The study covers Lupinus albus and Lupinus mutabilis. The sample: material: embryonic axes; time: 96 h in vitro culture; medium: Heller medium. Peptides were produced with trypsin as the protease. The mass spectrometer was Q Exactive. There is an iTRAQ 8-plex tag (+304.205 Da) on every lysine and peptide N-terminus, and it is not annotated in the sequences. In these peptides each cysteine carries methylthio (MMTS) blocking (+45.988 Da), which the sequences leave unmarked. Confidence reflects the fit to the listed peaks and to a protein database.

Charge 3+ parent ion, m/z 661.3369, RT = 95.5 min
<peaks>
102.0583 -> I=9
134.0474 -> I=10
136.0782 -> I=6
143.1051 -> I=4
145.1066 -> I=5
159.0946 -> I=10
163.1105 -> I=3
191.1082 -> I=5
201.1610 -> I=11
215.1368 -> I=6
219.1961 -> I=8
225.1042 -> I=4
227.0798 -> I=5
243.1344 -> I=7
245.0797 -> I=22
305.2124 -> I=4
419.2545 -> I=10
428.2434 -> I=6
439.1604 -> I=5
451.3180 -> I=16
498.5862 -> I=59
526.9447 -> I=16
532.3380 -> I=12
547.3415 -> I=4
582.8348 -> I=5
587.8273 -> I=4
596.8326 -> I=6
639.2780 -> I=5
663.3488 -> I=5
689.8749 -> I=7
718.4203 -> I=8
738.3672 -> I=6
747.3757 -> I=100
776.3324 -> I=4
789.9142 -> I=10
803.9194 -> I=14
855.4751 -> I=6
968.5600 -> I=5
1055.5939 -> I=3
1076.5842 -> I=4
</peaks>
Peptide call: NLWHLSHEGDILED
Probability: 99%
Monoisotopic mass: 1980.9848 Da
Matched intensity: 56%
Backbone bonds with an ion: 11 of 13
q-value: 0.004
Specificity: one end was not made by the enzyme
Labelled peaks: y1 +D at 134.0474, b1 +N at 419.2545, b2 +L at 532.3380, b3 +W at 718.4203, b4 +H at 855.4751, b4^2 at 428.2434, b5 +L at 968.5600, b6 +S at 1055.5939, b7^2 +H at 596.8326, b9^2 +EG at 689.8749, b10^2 +D at 747.3757, b11^2 +I at 803.9194, y2-H2O at 245.0797, b7-H2O^2 at 587.8273, b10-H2O^2 at 738.3672, internal LE at 243.1344, internal HEGD at 439.1604, imm. W at 159.0946, whole tag at 305.2124